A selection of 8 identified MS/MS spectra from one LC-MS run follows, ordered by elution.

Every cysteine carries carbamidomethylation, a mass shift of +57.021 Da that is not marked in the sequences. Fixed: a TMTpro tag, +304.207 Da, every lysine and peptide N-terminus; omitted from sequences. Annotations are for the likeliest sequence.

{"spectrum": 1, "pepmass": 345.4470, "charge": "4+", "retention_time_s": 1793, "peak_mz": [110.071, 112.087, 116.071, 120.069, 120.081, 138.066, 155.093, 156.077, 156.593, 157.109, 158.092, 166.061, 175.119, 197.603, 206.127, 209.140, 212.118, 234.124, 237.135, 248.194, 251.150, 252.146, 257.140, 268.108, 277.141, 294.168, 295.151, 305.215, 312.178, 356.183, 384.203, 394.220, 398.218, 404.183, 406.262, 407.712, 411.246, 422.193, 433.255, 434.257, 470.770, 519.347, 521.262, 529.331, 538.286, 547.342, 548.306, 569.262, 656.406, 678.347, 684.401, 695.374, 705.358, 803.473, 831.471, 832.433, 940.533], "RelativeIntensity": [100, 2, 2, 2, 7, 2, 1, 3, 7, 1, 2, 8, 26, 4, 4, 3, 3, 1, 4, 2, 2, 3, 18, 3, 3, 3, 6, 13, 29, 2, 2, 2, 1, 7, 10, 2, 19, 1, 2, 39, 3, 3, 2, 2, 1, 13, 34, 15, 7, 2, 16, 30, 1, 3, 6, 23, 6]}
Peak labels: y1 (175.12) | y2 (312.18) | y2++ (156.59) | y3 (411.25) | y3++ (206.13) | y4 (548.31) | y5 (695.37) | y6 (832.43) | y7++++ (237.14) | b1 (434.26) | b2 (547.34) | b3 (684.40) | b4 (831.47) | y1-H2O (157.11) | y1-NH3 (158.09) | y2-H2O (294.17) | y2-NH3 (295.15) | y3-NH3 (394.22) | y5-NH3 (678.35) | b2-H2O (529.33) | a1 (406.26) | a2 (519.35) | a3 (656.41) | a4 (803.47) | internal IH (251.15) | internal FHV (384.20) | internal IHF (398.22) | internal HFH (422.19) | internal HFHV (521.26) | imm. H (110.07) | imm. R-NH3 (112.09) | imm. F (120.08) | intact tag (305.22)
Putative peptide: EIHFHVHR (99%)

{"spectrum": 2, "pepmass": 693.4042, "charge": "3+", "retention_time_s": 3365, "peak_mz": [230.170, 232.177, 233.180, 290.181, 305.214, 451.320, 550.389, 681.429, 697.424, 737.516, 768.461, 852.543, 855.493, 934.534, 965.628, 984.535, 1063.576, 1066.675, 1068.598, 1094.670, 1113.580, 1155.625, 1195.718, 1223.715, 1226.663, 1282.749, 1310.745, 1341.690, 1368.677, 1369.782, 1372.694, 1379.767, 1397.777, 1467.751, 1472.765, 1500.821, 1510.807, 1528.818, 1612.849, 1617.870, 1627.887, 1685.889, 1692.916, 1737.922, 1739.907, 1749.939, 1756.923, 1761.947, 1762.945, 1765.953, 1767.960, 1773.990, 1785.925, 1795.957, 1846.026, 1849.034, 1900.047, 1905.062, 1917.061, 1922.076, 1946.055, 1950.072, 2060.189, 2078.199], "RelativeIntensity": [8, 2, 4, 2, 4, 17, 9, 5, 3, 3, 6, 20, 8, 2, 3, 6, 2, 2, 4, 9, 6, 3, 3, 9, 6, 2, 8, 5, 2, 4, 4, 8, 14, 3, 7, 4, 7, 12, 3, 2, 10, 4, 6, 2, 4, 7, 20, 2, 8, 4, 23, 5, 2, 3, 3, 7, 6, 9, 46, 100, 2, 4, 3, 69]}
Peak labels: y1 (451.32) | y2 (550.39) | y3 (681.43) | y4 (768.46) | y5 (855.49) | y6 (984.54) | y7 (1113.58) | y8 (1226.66) | y9 (1341.69) | b1 (737.52) | b2 (852.54) | b3 (965.63) | b4 (1094.67) | b5 (1223.72) | b6 (1310.75) | b7 (1397.78) | b8 (1528.82) | b9 (1627.89) | b7-H2O (1379.77) | b8-H2O (1510.81) | a4 (1066.68) | a5 (1195.72) | a6 (1282.75) | a7 (1369.78) | a8 (1500.82) | precursor (2078.20) | intact tag (305.21)
Putative peptide: KDIEESSMVK (99%)

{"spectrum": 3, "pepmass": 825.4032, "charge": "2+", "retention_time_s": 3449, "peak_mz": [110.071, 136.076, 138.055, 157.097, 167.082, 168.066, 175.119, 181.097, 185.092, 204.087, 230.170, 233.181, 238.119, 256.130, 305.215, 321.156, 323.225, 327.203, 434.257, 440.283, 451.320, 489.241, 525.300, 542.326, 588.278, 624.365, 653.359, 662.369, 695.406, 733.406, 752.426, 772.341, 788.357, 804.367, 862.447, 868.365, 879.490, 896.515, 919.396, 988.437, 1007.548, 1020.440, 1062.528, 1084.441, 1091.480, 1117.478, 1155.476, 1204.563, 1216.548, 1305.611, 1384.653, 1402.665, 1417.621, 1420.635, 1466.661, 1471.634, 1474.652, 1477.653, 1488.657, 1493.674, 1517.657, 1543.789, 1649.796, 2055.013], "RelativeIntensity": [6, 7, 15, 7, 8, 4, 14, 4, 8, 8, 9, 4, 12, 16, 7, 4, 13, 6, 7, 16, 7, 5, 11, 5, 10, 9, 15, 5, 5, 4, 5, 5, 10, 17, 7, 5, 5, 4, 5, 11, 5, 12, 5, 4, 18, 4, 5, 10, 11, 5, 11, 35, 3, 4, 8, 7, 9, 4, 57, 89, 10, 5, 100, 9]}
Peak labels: y1 (175.12) | y4 (588.28) | y6 (788.36) | y8 (988.44) | y9 (1117.48) | y10 (1216.55) | b1 (434.26) | b3 (662.37) | b4 (733.41) | b5 (862.45) | b7 (1062.53) | y2-NH3 (321.16) | precursor (1649.80) | imm. Y (136.08) | intact tag (305.22)
Putative peptide: EVEAEAESYYR (90%)

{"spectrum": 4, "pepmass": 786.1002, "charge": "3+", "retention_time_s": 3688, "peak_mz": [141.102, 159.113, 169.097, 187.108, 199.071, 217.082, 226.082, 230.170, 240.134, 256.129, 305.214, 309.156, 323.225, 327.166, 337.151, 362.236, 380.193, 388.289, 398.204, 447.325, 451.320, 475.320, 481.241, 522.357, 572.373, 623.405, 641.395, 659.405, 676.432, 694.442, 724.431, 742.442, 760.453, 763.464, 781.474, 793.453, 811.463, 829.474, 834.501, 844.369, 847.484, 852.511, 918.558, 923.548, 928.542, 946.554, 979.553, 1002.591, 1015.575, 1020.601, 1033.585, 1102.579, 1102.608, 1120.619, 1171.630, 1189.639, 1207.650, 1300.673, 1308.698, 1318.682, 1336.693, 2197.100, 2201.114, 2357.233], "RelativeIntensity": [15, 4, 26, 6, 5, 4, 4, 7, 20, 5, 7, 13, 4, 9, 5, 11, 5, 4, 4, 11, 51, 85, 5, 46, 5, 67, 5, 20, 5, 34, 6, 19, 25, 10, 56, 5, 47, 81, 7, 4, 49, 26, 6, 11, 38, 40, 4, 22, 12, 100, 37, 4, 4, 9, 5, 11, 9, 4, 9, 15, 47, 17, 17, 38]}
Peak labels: y1 (451.32) | y2 (522.36) | y3 (623.41) | y4 (694.44) | y5 (781.47) | y6 (852.51) | y7 (923.55) | y8 (1020.60) | b1 (362.24) | b2 (475.32) | b3 (572.37) | b4 (659.41) | b5 (760.45) | b6 (847.48) | b7 (946.55) | b8 (1033.59) | b9 (1120.62) | b10 (1207.65) | b11 (1336.69) | y4-H2O (676.43) | y5-H2O (763.46) | y6-H2O (834.50) | y8-H2O (1002.59) | b4-H2O (641.40) | b5-H2O (742.44) | b6-H2O (829.47) | b7-H2O (928.54) | b8-H2O (1015.58) | b9-H2O (1102.61) | b10-H2O (1189.64) | b11-H2O (1318.68) | a2 (447.33) | a7 (918.56) | a11 (1308.70) | internal PA-CO (141.10) | internal SV-CO (159.11) | internal PA (169.10) | internal SV (187.11) | internal SE-H2O (199.07) | internal SE (217.08) | internal PAA (240.13) | internal PAAS (327.17) | internal PAASA (398.20) | intact tag (305.21)
Putative peptide: GIPSTSVSSSEPAASATAK (99%)

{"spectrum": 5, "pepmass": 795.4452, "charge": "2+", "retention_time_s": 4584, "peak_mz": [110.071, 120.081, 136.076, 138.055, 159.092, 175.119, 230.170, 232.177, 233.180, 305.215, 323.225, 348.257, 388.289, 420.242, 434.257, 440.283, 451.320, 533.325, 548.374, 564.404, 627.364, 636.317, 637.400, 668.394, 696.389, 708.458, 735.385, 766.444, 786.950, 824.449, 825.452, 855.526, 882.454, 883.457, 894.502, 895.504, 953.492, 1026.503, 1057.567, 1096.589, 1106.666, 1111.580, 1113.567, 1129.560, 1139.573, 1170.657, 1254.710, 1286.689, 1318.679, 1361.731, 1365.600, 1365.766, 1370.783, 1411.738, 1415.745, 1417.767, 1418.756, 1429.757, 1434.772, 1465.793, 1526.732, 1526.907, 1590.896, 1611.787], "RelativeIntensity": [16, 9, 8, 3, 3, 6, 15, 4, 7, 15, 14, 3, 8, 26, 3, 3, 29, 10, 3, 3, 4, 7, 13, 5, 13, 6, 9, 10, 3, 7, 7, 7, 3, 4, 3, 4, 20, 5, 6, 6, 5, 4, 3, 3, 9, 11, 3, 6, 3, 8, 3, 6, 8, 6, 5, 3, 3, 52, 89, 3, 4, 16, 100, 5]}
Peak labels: y1 (451.32) | y2 (637.40) | y3 (766.44) | y4 (894.50) | y5 (1057.57) | y6 (1170.66) | b1 (420.24) | b2 (533.33) | b3 (696.39) | b4 (824.45) | b5 (953.49) | b6 (1139.57) | a3 (668.39) | a6 (1111.58) | imm. Y (136.08) | imm. W (159.09) | intact tag (305.22) | b4 isotope (825.45)
Putative peptide: DLYQEWK (99%)

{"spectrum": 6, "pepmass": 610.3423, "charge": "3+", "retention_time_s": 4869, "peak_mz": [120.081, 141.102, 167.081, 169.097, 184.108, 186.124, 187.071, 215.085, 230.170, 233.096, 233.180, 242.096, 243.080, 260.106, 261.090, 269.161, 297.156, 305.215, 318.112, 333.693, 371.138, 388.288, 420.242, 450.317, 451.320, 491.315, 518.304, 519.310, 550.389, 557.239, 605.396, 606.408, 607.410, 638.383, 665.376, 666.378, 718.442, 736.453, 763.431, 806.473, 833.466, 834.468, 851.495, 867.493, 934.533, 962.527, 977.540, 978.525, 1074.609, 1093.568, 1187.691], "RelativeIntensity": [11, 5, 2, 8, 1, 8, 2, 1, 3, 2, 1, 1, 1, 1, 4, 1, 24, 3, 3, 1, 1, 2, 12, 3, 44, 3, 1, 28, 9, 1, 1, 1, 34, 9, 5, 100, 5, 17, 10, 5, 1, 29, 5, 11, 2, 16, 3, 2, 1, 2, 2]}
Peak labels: y1 (451.32) | y2 (550.39) | y3 (607.41) | y4 (736.45) | y5 (867.49) | b1 (420.24) | b2 (519.31) | b3 (666.38) | b4 (763.43) | b5 (834.47) | b6 (962.53) | b7 (1093.57) | y4-H2O (718.44) | y6-H2O (977.54) | y6-NH3 (978.53) | a2 (491.32) | a3 (638.38) | a5 (806.47) | a6 (934.53) | internal PA-CO (141.10) | internal PA (169.10) | internal EG (187.07) | internal ME-CO (233.10) | internal ME-H2O (243.08) | internal QM (260.11) | internal ME (261.09) | internal PAQ (297.16) | internal MEG (318.11) | internal PAQME (557.24) | imm. F (120.08) | intact tag (305.22)
Putative peptide: DVFPAQMEGVK (99%)

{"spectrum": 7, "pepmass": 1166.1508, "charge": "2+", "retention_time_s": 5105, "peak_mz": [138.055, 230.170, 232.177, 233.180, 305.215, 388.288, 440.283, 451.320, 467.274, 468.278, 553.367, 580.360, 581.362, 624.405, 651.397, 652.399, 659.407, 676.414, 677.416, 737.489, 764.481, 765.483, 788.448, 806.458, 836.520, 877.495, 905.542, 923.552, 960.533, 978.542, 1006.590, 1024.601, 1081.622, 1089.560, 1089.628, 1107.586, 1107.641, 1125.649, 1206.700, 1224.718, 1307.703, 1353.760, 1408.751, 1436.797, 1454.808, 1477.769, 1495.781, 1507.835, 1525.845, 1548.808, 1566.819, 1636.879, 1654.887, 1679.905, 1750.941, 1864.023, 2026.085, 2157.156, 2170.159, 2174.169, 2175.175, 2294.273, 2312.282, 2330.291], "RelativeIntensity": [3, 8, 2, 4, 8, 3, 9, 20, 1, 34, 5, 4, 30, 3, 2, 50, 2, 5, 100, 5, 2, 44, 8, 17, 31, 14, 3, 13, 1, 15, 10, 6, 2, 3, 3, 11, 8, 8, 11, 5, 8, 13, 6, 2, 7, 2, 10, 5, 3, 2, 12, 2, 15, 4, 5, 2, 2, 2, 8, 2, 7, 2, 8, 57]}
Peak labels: y1 (451.32) | y2 (580.36) | y3 (677.42) | y4 (806.46) | y5 (877.50) | y6 (978.54) | y7 (1107.59) | y9 (1307.70) | y10 (1408.75) | y11 (1495.78) | y12 (1566.82) | y13 (1679.91) | y14 (1750.94) | y15 (1864.02) | b1 (468.28) | b2 (581.36) | b3 (652.40) | b4 (765.48) | b5 (836.52) | b6 (923.55) | b7 (1024.60) | b8 (1125.65) | b9 (1224.72) | b10 (1353.76) | b11 (1454.81) | b12 (1525.85) | b13 (1654.89) | y3-H2O (659.41) | y4-H2O (788.45) | y6-H2O (960.53) | y11-H2O (1477.77) | y12-H2O (1548.81) | b6-H2O (905.54) | b7-H2O (1006.59) | b8-H2O (1107.64) | b9-H2O (1206.70) | b11-H2O (1436.80) | b12-H2O (1507.84) | b13-H2O (1636.88) | a1 (440.28) | a2 (553.37) | a3 (624.41) | a4 (737.49) | intact tag (305.22)
Putative peptide: YIAIASTTVETAEPEK (99%)

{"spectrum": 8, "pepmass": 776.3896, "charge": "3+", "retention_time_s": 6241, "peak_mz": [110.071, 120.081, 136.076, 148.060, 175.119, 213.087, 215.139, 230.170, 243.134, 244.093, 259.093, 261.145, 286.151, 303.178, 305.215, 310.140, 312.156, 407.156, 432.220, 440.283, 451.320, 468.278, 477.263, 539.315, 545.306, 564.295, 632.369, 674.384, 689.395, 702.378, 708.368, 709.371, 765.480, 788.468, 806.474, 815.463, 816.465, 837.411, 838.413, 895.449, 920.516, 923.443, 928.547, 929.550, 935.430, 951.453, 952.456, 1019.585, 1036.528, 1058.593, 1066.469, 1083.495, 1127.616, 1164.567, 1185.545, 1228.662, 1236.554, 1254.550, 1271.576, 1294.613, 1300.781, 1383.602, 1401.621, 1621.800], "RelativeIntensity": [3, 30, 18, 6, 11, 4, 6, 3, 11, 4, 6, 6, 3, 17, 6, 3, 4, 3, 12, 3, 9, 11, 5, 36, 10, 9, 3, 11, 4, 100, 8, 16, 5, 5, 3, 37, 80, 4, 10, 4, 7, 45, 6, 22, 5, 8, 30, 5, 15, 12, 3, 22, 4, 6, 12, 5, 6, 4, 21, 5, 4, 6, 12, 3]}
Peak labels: y1 (175.12) | y2 (303.18) | y3 (432.22) | y4 (545.31) | y5 (708.37) | y6 (837.41) | y7 (951.45) | b1 (468.28) | b2 (539.32) | b3 (702.38) | b4 (815.46) | b5 (928.55) | y2-NH3 (286.15) | a1 (440.28) | a3 (674.38) | internal NEY (407.16) | imm. Y (136.08) | intact tag (305.22)
Putative peptide: YAYLLESTMNEYIEQR (99%)

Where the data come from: Sample origin: Rattus norvegicus. The sample: material: hippocampus; time: young adult (8 weeks old at start); tmt mix: ethanol gavage and water gavage rats; fraction: 2. The proteins had been digested by trypsin. The data come from Q Exactive HF.